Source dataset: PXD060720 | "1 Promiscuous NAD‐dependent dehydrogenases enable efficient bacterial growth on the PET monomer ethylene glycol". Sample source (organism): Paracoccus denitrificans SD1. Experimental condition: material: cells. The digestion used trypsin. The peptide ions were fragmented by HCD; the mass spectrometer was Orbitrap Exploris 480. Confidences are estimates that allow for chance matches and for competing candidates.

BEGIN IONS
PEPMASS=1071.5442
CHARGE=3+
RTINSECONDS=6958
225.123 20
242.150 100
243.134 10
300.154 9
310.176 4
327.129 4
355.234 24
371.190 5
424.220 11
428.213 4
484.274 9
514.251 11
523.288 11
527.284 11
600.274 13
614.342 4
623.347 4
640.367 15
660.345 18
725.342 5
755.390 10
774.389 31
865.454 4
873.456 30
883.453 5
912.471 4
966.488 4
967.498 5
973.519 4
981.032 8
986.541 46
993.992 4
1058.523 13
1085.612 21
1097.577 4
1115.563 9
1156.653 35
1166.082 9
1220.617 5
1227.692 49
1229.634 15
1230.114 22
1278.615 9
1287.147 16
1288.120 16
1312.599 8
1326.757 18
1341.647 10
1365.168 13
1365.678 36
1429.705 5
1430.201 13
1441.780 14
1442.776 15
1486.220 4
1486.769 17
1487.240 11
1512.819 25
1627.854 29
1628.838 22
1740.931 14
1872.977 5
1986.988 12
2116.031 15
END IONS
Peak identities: 225.123 (b2-NH3), 242.150 (b2), 243.134 (internal LE), 300.154 (internal LEG), 310.176 (y2), 355.234 (b3), 371.190 (internal QLE), 424.220 (y3), 428.213 (internal QLEG), 484.274 (b4), 523.288 (y4), 614.342 (y11^2), 623.347 (b6-NH3), 640.367 (b6), 660.345 (y5), 755.390 (b7), 774.389 (y6), 865.454 (b9-H2O), 873.456 (y7), 883.453 (b9), 966.488 (b10-H2O), 967.498 (b10-H2O 13C), 986.541 (y8), 993.992 (y18^2), 1058.523 (y19^2), 1085.612 (y9), 1097.577 (b11), 1156.653 (y10), 1220.617 (y23-H2O^2), 1227.692 (y11), 1229.634 (y23^2), 1278.615 (y24-NH3^2), 1287.147 (y24^2), 1326.757 (y12), 1341.647 (b13), 1365.168 (y26^2), 1365.678 (y26^2 13C), 1429.705 (y27^2), 1430.201 (y27^2 13C), 1441.780 (y13), 1442.776 (y13 13C), 1486.220 (y28^2), 1512.819 (y14), 1627.854 (y15), 1740.931 (y16), 1986.988 (y18), 2116.031 (y19)
Best match: LQLEGVDGATIEDMLDADVAAVLVNHVNYK
How sure: 99%
Modified residues: none | Calculated mass: 3211.6071 Da | Precursor mass error: +1.1 ppm | Bond coverage: 24 of 29 | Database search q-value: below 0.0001 | Neutral mass: 3211.611 Da | Residues whose order the peaks leave open: L1-Q2, G5-V6, G8-A9, T10-I11, Y29-K30